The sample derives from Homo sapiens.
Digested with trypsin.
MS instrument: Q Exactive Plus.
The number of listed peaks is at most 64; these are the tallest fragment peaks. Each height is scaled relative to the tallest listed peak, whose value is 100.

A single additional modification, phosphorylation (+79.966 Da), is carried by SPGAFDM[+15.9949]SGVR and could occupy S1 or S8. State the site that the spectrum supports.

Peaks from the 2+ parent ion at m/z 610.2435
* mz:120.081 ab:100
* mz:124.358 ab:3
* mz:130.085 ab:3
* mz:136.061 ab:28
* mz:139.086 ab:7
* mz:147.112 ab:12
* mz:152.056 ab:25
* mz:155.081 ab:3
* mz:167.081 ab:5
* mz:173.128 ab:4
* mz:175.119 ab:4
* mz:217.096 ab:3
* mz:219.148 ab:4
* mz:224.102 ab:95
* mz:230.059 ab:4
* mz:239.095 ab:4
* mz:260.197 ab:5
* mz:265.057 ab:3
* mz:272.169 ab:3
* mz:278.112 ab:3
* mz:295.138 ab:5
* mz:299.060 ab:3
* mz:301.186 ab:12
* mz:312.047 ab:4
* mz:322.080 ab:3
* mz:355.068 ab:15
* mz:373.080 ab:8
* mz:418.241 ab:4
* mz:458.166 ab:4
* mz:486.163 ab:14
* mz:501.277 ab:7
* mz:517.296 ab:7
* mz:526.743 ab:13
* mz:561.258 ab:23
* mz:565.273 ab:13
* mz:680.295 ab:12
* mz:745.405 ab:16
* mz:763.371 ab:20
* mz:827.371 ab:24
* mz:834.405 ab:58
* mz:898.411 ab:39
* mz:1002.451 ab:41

It sits on S1: S[+79.9663]PGAFDM[+15.9949]SGVR. Ion(s) y5 at 565.273, y7 at 827.371 and y8 at 898.411: match for S1, no match for S8.

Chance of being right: 0.99
Matched peaks: {"y1": 175.119, "y4": 418.241, "y5": 565.273, "y6": 680.295, "y7": 827.371, "y8": 898.411, "y10 2+": 526.743, "b2": 265.057, "b3": 322.080, "y5-CH4SO": 501.277, "y7-CH4SO": 763.371, "y8-CH4SO": 834.405, "b2-H3PO4": 167.081, "b3-H3PO4": 224.102, "b4-H3PO4": 295.138, "parent-H3PO4 2+": 561.258, "PG internal": 155.081, "imm F": 120.081}